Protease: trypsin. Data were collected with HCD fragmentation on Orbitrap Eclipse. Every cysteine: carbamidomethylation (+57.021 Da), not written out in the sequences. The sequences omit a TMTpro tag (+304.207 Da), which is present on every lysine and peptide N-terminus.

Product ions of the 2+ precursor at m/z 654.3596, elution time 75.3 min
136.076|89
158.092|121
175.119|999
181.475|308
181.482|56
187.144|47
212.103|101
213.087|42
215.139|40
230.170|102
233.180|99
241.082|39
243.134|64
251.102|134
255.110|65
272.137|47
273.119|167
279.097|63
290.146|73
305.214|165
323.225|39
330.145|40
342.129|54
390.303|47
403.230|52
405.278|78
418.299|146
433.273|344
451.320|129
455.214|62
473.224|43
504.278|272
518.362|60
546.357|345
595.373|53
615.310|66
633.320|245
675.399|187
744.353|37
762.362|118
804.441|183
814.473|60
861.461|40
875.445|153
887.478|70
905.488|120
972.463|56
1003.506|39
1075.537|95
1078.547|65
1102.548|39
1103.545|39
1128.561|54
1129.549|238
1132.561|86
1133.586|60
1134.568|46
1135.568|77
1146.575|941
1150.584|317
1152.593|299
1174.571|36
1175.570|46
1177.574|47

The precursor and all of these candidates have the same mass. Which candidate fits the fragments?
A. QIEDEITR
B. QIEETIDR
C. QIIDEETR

QIEETIDR, labeled B. b and y ions matched to peaks: 8 for A, 12 for B and 6 for C.

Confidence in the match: near certain, 99%
Assignments: 158.09 is y1-NH3 | 175.12 is y1 | 187.14 is internal TI-CO | 215.14 is internal TI | 243.13 is internal IE | 272.14 is y2-H2O | 273.12 is y2-NH3 | 290.15 is y2 | 305.21 is tag ion | 403.23 is y3 | 405.28 is a1 | 433.27 is b1 | 473.22 is internal IEET | 504.28 is y4 | 518.36 is a2 | 546.36 is b2 | 615.31 is y5-H2O | 633.32 is y5 | 675.40 is b3 | 744.35 is y6-H2O | 762.36 is y6 | 804.44 is b4 | 875.45 is y7 | 887.48 is b5-H2O | 905.49 is b5